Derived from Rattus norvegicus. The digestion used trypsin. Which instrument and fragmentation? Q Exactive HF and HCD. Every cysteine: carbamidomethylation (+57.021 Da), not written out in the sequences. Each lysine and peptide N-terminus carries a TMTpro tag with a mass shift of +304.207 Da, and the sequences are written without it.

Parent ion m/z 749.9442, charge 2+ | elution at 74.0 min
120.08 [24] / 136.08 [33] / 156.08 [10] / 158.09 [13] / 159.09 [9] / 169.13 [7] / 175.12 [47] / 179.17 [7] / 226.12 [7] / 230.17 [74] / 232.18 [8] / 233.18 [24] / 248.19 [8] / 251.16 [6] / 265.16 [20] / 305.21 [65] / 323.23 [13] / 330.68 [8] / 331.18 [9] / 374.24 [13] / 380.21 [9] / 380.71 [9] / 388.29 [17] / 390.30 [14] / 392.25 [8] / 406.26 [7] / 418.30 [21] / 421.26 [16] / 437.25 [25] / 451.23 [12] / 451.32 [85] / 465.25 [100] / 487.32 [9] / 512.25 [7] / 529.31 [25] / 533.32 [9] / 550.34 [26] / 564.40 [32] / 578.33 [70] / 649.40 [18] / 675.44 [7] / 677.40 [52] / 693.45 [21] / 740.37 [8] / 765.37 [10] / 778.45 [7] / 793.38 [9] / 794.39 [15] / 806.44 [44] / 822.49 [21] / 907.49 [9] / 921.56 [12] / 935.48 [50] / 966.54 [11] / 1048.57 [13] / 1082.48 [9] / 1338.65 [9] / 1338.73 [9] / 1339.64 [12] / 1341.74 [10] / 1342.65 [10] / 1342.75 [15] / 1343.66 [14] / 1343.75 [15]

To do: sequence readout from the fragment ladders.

Charge 2+ and m/z 749.9442 put the neutral mass of the precursor at 1497.874 Da.

Stepping through the y ions from the C-terminus, beginning from water plus a proton (19.018):
y1 451.32: +432.30 = K(+304.21)
y2 564.40: +113.08 = L/I
y3 693.45: +129.05 = E
y4 822.49: +129.04 = E
y5 921.56: +99.07 = V
Step from the final y ion to the whole peptide (MH+): 577.32 = a gap that could be C(+57.02) + L/I, or S + W, after taking off the terminal +304.21

b ions in order from the N-terminus, measured from a proton (1.007):
b1 465.25: +464.24 = C(+57.02) with the terminal +304.21
b2 578.33: +113.08 = L/I
b3 677.40: +99.07 = V
b4 806.44: +129.04 = E
b5 935.48: +129.04 = E
b6 1048.57: +113.09 = L/I
How far from the last b ion to MH+ minus water? 432.30 = K(+304.21)

Match: CLVEELK, calculated mass 1497.872 Da. The mass differences alone cannot distinguish L from I.

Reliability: 99%
Annotated peaks:
  305.21 cleaved tag
  437.25 a1
  451.32 y1
  465.25 b1
  550.34 a2
  564.40 y2
  578.33 b2
  649.40 a3
  675.44 y3-H2O
  677.40 b3
  693.45 y3
  778.45 a4
  806.44 b4
  822.49 y4
  907.49 a5
  921.56 y5
  935.48 b5
  1048.57 b6